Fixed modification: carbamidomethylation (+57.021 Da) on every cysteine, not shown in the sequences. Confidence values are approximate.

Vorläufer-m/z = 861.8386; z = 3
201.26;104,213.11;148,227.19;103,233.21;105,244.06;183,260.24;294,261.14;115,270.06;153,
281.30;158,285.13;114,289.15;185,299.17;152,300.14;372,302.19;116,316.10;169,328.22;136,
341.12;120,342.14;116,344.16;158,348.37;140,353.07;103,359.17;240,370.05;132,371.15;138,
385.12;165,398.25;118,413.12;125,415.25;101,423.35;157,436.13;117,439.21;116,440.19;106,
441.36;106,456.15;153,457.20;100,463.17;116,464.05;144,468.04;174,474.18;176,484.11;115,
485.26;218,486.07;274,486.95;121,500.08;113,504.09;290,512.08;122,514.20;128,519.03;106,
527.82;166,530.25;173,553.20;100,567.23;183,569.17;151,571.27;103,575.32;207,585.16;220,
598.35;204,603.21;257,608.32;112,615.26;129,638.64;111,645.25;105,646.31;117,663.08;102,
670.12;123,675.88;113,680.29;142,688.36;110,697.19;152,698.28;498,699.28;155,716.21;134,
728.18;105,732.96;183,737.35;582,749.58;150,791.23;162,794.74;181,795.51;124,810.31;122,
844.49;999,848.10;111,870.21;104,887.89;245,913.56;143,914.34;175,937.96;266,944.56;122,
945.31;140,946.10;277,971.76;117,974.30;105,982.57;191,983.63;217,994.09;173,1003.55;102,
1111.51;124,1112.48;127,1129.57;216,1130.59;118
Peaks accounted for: 260.24 y2 +LK, 359.17 y3 +V, 698.28 y6 +PEL, 982.57 y9 +GVK, 1129.57 y10 +F, 688.36 y12(2+) +VF, 737.35 y13(2+) +P, 299.17 b3 +GKL, 370.05 b4 +A, 485.26 b5 +D, 598.35 b6 +L, 300.14 b6(2+), 810.31 b8 +VL, 1111.51 b10 +WD, 699.28 y6 isotope, 1130.59 y10 isotope
Sequence: GKLADLVLWDPVFFGVKPELVLK, probability 99%
Share of listed intensity explained: 22%
Bond coverage: 12 of 22
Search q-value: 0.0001
Source protein: Urease subunit alpha (ureC, P77837)
Observed mass: 2582.494 Da

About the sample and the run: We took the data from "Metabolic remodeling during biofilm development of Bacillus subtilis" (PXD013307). The sample derives from Bacillus subtilis subsp. subtilis NCIB 3610 = ATCC 6051 = DSM 10. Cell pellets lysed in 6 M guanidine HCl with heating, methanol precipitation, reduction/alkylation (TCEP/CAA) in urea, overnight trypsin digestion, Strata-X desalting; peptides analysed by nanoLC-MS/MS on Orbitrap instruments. Conditions of this sample: strain: NCIB 3610; material: pellicle biofilm cells; time: 32 h. Digestion protease: trypsin. Fragmentation: HCD. Low-resolution MS/MS; allow 0.5 m/z on fragment masses.